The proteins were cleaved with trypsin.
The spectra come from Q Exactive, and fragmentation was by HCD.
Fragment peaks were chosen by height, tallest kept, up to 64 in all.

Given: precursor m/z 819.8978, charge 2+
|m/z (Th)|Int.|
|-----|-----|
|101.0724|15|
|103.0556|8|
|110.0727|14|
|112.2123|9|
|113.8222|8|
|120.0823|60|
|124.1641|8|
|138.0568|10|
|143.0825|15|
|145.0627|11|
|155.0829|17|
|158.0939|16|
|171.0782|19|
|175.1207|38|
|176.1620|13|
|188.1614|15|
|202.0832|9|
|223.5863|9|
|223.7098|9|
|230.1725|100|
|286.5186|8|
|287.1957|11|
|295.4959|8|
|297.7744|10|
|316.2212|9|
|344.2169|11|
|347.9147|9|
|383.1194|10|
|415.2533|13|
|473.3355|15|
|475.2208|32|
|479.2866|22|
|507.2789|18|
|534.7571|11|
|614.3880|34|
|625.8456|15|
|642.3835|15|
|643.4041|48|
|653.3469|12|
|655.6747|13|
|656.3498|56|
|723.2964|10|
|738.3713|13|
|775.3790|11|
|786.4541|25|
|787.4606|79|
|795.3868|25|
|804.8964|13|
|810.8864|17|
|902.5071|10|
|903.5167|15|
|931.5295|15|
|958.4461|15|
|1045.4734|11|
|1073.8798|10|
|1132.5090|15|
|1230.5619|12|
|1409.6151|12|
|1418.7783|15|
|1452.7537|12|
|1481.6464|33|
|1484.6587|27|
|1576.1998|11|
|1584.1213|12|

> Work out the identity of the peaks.
175.1207 -> y1 +R; 958.4461 -> y10; 1045.4734 -> y11 +S; 1132.5090 -> y12 +S; 287.1957 -> b1 +[TMT6plex]-G; 344.2169 -> b2 +G; 507.2789 -> b3 +Y; 738.3713 -> b6 +SSG; 795.3868 -> b7 +G; 1230.5619 -> b12; 158.0939 -> y1-NH3; 316.2212 -> a2; 479.2866 -> a3; 810.8864 -> prec-H2O++; 202.0832 -> internal-SGG; 120.0823 -> Imm-F; 230.1725 -> cleaved tag

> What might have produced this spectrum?
[TMT6plex]-GGYSSGGFSGGSFSR, very strong, 99%